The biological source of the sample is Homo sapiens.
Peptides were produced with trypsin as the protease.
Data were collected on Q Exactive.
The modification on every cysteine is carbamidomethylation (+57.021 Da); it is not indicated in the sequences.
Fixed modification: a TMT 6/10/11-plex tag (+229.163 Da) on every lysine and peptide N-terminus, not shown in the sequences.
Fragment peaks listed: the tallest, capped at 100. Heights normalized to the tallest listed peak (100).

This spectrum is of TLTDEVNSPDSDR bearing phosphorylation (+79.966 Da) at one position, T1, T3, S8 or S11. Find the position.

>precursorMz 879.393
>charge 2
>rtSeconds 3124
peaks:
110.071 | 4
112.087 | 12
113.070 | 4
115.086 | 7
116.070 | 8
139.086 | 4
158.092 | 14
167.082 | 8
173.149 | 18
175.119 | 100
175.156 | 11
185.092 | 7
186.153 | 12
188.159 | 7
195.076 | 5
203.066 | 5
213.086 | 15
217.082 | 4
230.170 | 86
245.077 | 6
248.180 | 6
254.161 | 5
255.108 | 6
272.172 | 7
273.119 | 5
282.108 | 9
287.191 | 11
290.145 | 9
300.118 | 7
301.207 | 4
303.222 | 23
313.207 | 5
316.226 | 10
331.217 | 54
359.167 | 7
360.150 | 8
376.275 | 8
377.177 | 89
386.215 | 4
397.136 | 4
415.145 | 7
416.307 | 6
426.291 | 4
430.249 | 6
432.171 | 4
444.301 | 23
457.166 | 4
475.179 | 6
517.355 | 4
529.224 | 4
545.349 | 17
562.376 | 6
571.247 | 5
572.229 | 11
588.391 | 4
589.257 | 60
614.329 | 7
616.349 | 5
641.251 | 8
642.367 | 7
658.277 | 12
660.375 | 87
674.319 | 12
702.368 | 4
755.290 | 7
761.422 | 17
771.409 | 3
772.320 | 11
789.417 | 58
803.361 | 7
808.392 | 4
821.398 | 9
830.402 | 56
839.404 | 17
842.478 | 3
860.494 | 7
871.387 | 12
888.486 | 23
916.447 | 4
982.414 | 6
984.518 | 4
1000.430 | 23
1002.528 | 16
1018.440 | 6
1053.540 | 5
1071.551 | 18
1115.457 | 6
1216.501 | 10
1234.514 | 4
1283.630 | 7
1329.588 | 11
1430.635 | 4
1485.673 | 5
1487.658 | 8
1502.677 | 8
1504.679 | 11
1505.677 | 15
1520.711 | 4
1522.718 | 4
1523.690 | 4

Modified at S8: TLTDEVNS[+79.9663]PDSDR. Evidence: y3 at 377.177 and y5 at 589.257. Fits S8. Does not fit S11. A fit to b4 at 660.375, b5 at 789.417 and b6 at 888.486 is obtained with S8 and not with T3. Putting the modification on S8 matches b1 at 331.217, b4 at 660.375 and b5 at 789.417; putting it on T1 does not.

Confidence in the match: 0.99
Peak annotations: 175.12 is y1, 290.15 is y2, 377.18 is y3, 589.26 is y5, 331.22 is b1, 444.30 is b2, 545.35 is b3, 660.38 is b4, 789.42 is b5, 888.49 is b6, 1002.53 is b7, 158.09 is y1-NH3, 273.12 is y2-NH3, 359.17 is y3-H2O, 360.15 is y3-NH3, 475.18 is y4-NH3, 571.25 is y5-H2O, 572.23 is y5-NH3, 658.28 is y6-H3PO4, 772.32 is y7-H3PO4, 871.39 is y8-H3PO4, 1000.43 is y9-H3PO4, 1115.46 is y10-H3PO4, 1216.50 is y11-H3PO4, 1329.59 is y12-H3PO4, 426.29 is b2-H2O, 642.37 is b4-H2O, 771.41 is b5-H2O, 984.52 is b7-H2O, 1071.55 is b8-H3PO4, 1283.63 is b10-H3PO4, 303.22 is a1, 416.31 is a2, 517.36 is a3, 761.42 is a5, 860.49 is a6, 830.40 is p-H3PO4^2, 185.09 is internal-PD-CO, 203.07 is internal-DS, 213.09 is internal-PD, 217.08 is internal-TD, 245.08 is internal-DE, 282.11 is internal-PDS-H2O, 300.12 is internal-PDS, 415.15 is internal-PDSD, 112.09 is imm(R-NH3), 230.17 is cleaved tag